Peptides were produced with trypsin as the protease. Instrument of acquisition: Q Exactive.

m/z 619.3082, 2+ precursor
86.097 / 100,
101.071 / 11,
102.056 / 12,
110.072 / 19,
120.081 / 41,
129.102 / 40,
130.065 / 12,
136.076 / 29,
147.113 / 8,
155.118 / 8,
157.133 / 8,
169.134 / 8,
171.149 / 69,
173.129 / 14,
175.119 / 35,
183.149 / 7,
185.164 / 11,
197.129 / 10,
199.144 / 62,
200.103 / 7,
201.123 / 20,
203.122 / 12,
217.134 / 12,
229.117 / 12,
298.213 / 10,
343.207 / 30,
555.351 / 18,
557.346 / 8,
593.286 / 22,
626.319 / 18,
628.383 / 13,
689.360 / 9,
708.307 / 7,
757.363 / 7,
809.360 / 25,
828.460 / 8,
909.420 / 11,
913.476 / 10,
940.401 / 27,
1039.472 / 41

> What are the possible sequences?
VVVMTDWMTR [almost certain, 99%]

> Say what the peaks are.
mz,ion
171.15,a2
175.12,y1
199.14,b2
298.21,b3
593.29,y4
708.31,y5
809.36,y6
940.40,y7
1039.47,y8

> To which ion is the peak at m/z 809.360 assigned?
m/z 809.360: y6, the last 6 residues (TDWMTR), charge 1+.